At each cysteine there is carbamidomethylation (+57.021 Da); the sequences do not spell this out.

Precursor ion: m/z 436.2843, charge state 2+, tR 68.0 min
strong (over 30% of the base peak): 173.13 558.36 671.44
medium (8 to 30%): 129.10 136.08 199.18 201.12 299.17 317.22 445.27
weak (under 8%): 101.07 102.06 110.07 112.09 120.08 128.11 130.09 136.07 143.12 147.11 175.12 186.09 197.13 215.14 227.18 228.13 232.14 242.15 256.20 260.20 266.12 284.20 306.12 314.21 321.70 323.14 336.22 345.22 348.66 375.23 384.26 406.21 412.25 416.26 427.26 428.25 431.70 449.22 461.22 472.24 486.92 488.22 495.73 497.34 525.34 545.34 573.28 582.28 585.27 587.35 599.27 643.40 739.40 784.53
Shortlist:
  SLILQGLK 99%
Chemical formula: C40H74N10O11
Calculated mass: 870.5539 Da
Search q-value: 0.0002
Protein match: Uncharacterized protein (AXG93_1881s1240, A0A176W5B2)
Position in protein: 1853-1860
Taxon: Marchantia polymorpha
Observed mass: 870.554 Da
Fragment annotation:
ion	m/z
immonium Q	101.07
y1-H2O+	129.10
y1-NH3+	130.09
y1+	147.11
a2+	173.13
int QG	186.09
int LI-CO	199.18
b2+	201.12
int LI	227.18
int LQ	242.15
y2+	260.20
int LQG	299.17
b3+	314.21
y3+	317.22
y6++	336.22
y7-NH3++	384.26
int ILQG	412.25
y4-H2O+	427.26
y4-NH3+	428.25
y4+	445.27
y5+	558.36
y6+	671.44
y7+	784.53

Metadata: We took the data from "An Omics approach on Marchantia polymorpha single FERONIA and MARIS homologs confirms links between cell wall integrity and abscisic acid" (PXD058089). The sample was obtained from Marchantia polymorpha. Thalli with rhizoids ground, urea/DTT extraction, chloroform-methanol precipitation, trypsin digest; pooled library SCX StageTip fractionation; EASY-nLC 1200 C18 nanoLC, Q Exactive Plus, data-dependent Top15 HCD. Recorded for this sample: run type: fraction series; material: thallus with rhizoids; pooled conditions: Tak-1, Tak-2, Mpfer-1, Mpmri-1; extract: strong cation exchange fractionation; fraction: SCX fraction 8. The digesting enzyme was trypsin. Instrument: Q Exactive Plus; fragmentation: HCD.